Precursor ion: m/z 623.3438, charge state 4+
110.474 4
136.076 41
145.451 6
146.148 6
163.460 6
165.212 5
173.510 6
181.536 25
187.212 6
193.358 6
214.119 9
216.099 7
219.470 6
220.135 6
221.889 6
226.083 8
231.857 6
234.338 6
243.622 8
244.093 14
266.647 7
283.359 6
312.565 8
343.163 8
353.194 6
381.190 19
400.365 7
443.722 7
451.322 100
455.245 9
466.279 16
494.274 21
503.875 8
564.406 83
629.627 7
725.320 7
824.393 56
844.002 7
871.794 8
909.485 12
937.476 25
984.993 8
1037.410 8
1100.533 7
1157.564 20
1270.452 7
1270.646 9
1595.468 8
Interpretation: VGSHITGGDIYGIVNENSLIK[TMTpro] - high
Mods: a TMTpro tag on K21; Chemical formula: C104[13C]7H181N27[15N]2O35; Share of listed intensity explained: 68%; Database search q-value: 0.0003; Source protein: V-type proton ATPase catalytic subunit A (Atp6v1a, P50516); Organism: Mus musculus; Measured neutral mass: 2489.346 Da; Residues whose order the peaks leave open: V1-H4, T6-D9, V14-L19
What each peak is: y1 = 451.322 | y2 = 564.406 | b4 = 381.190 | b5 = 494.274 | b9 = 824.393 | b10 = 937.476 | b11 = 1100.533 | b12 = 1157.564 | b13 = 1270.646 | a4 = 353.194 | a5 = 466.279 | a10 = 909.485 | int(VN) = 214.119 | int(TGG) = 216.099 | int(NE-H2O) = 226.083 | int(NE) = 244.093 | int(VNE) = 343.163 | imm. Y = 136.076

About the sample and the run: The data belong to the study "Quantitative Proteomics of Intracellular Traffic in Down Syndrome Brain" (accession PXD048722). Organism of origin: Mus musculus. Sample conditions: strain: Ts65Dn x B6C3F1 offspring; material: cerebral cortex synaptic fraction; extract: Triton-insoluble synaptic fraction. Enzymatic digestion was performed using trypsin. The experiment used Orbitrap Fusion as its mass spectrometer.